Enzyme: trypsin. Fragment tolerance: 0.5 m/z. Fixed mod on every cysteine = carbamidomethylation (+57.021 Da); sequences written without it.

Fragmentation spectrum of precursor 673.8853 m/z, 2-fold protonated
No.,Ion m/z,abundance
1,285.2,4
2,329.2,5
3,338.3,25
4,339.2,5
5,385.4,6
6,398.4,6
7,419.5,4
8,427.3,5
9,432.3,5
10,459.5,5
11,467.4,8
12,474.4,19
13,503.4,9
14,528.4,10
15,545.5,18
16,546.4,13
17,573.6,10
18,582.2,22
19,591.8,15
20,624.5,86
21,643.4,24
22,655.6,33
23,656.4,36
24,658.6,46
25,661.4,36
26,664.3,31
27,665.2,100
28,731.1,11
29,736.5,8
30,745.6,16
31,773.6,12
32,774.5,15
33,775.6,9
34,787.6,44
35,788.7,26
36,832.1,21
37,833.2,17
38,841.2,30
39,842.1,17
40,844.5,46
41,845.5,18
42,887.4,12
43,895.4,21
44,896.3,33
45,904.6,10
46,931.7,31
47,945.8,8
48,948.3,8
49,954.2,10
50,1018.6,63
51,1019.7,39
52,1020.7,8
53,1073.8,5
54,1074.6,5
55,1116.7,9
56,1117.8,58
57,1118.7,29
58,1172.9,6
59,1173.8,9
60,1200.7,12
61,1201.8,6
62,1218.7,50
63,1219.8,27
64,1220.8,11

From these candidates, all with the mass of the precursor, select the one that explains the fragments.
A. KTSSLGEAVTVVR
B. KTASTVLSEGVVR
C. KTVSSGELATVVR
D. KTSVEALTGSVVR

Candidate C, KTVSSGELATVVR.

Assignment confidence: confident
Marked peaks: 665.2 [prec-H2O++] | 1018.6 [y10] | 1117.8 [y11] | 1218.7 [y12] | 844.5 [y8] | 658.6 [y6] | 787.6 [y7] | 1019.7 [y10 M+1] | 931.7 [y9] | 1118.7 [y11 M+1] | 1219.8 [y12 M+1] | 788.7 [y7 M+1] | 474.4 [y4] | 845.5 [y8 M+1] | 545.5 [y5] | 774.5 [a8] | 1200.7 [y12-H2O] | 503.4 [b5] | 398.4 [b4-H2O] | 385.4 [y7-H2O++] | 1172.9 [b12] | 329.2 [b3] | 1073.8 [b11]